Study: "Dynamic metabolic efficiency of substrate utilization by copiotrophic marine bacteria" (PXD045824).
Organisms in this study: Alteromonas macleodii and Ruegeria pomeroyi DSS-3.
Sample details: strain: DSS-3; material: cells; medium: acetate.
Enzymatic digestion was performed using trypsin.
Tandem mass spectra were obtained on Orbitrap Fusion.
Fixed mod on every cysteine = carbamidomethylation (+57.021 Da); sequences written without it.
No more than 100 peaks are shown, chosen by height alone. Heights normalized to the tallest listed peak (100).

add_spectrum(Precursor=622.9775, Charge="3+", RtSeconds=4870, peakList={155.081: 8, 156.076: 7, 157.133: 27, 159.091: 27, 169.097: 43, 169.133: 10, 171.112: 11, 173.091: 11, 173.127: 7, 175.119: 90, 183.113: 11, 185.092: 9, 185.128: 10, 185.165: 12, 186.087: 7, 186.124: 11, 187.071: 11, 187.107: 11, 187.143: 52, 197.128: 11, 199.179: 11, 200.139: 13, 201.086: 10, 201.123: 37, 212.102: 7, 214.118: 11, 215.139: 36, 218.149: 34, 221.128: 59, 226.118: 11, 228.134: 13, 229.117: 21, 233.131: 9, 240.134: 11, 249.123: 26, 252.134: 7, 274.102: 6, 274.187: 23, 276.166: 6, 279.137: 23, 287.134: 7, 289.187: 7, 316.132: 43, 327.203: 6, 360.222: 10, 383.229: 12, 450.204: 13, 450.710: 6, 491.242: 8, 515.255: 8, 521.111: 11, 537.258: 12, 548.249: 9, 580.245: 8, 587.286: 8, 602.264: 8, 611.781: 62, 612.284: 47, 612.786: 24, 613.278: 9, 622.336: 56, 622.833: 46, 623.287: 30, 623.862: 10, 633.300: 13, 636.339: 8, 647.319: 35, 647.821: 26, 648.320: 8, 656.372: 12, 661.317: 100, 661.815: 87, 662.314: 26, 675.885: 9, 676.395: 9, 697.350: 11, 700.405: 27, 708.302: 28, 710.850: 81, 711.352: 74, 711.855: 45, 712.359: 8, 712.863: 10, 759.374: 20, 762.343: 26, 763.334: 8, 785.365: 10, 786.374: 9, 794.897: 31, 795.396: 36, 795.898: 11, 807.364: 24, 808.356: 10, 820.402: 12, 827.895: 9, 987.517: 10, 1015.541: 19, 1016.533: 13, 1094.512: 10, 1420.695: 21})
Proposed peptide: TFADGHRPPDQVVPAM[+15.9949]L, almost certain
Molecular formula: C82H127N23O25S; Calculated mass: 1865.9094 Da; Precursor mass error: +0.7 ppm; Intensity explained: 43%; Organism: Ruegeria pomeroyi; Order not shown by the fragments: T1-F2, A3-R7, P8-Q11, M16-L17
Peaks accounted for: [(215.139, "y_2-CH4SO+"), (221.128, "a_2+"), (249.123, "b_2+"), (279.137, "y_2+"), (316.132, "internal PAM[+15.9949]"), (327.203, "internal QVV"), (383.229, "y_4-CH4SO+"), (611.781, "b_11++"), (612.284, "b_11++ isotope"), (612.786, "b_11++ 2nd isotope"), (636.339, "internal PPDQVV"), (661.317, "b_12++"), (661.815, "b_12++ isotope"), (662.314, "b_12++ 2nd isotope"), (710.850, "b_13++"), (711.352, "b_13++ isotope"), (711.855, "b_13++ 2nd isotope"), (712.359, "b_13++ 3rd isotope"), (759.374, "b_14++"), (785.365, "b_7+"), (786.374, "b_7+ isotope"), (794.897, "b_15++"), (795.396, "b_15++ isotope"), (795.898, "b_15++ 2nd isotope"), (1420.695, "b_13+")]